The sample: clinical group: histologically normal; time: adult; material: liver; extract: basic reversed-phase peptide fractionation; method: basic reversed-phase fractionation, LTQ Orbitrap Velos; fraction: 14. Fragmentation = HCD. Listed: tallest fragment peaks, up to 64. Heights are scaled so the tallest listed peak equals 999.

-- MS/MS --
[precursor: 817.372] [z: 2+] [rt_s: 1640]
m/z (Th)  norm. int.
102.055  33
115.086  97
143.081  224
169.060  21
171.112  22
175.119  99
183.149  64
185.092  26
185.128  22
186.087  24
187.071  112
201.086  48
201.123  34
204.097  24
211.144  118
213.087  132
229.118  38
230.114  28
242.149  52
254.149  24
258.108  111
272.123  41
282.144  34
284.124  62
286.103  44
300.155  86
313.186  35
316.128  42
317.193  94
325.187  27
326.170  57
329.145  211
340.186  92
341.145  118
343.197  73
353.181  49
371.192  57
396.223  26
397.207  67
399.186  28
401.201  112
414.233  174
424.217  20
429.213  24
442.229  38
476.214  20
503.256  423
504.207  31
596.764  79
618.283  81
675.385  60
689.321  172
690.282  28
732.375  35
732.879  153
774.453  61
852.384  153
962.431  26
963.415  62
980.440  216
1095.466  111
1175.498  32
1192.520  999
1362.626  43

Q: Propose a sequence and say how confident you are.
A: AAEGLPDQYADGEAAR (prob. 0.99)

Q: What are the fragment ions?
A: Imm-E = 102.055 | a2 = 115.086 | b2 = 143.081 | internal EG-18 = 169.060 | internal GL = 171.112 | y1 = 175.119 | internal LP-28 = 183.149 | internal PD-28 = 185.092 | internal EG = 187.071 | internal AE = 201.086 | internal LP = 211.144 | internal PD = 213.087 | internal AEG = 258.108 | b3 = 272.123 | internal EGL-18 = 282.144 | internal EGL = 300.155 | y3 = 317.193 | internal LPD = 326.170 | b4 = 329.145 | internal PDQ = 341.145 | internal AEGL = 371.192 | internal EGLP = 397.207 | a5 = 414.233 | b5-18 = 424.217 | y4-17 = 429.213 | b5 = 442.229 | y5 = 503.256 | internal PDQY = 504.207 | y11^2+ = 596.764 | y6 = 618.283 | y7 = 689.321 | y8 = 852.384 | y9-18 = 962.431 | y9-17 = 963.415 | y9 = 980.440 | y10 = 1095.466 | y11-17 = 1175.498 | y11 = 1192.520 | y13 = 1362.626

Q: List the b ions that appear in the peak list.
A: b2, b3, b4 and b5.

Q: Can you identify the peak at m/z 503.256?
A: The peak at m/z 503.256 comes from y5, that is, the last 5 residues (GEAAR), charge 1+.

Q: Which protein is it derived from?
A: Glycine N-methyltransferase (GNMT, Q14749), residues 14 to 29.